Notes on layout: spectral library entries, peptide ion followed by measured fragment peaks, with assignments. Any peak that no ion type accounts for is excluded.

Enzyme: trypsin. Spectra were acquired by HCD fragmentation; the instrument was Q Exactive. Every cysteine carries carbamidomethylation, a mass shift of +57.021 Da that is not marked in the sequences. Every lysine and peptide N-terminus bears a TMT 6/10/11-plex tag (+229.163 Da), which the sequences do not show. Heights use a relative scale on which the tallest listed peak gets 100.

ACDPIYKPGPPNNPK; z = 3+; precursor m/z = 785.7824
155.08	11	int PG
230.17	100	intact tag
273.21	8	a1
301.21	11	b1
376.28	7	y1
433.25	5	a2
448.27	19	y6++
461.24	6	b2
473.33	50	y2
525.31	5	y8++
576.27	84	b3
587.38	6	y3
653.87	27	b7++
673.32	5	b4
730.91	12	b9++
731.47	14	int PIYK
798.48	15	y5
890.54	14	y12++
895.53	22	y6
921.48	6	a6
949.47	9	b6
952.55	9	y7
1032.58	4	y8-NH3
1049.60	33	y8
Confidence: 99%

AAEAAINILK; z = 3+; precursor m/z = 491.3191
102.06	6	immonium E
200.14	11	int IN-CO
228.14	13	int IN
230.17	46	intact tag
301.21	10	b1
372.25	11	b2
376.28	86	y1
473.30	7	a3
489.36	77	y2
501.29	48	b3
544.33	6	a4
572.33	82	b4
602.45	15	y3
615.37	16	a5
625.36	5	b5-H2O
643.37	100	b5
716.49	8	y4
756.45	15	b6
870.49	16	b7
Confidence: 99%

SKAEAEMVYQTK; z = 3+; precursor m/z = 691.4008
101.07	4	immonium Q
136.08	18	immonium Y
230.17	47	intact tag
292.13	4	int YQ
294.19	3	y3-H2O++
373.26	3	b3++
376.28	23	y1
437.78	24	b4++
473.30	17	b5++
477.33	28	y2
537.82	100	b6++
587.38	4	y3-H2O
588.36	8	y3-NH3
603.34	57	b7++
605.39	23	y3
629.39	3	int KAEA
652.87	26	b8++
685.72	4	p-NH3+++
734.41	6	b9++
768.45	32	y4
867.52	8	y5
874.55	4	b4
998.56	3	y6
1074.63	14	b6
1198.64	3	y8
1205.67	11	b7
Confidence: 99%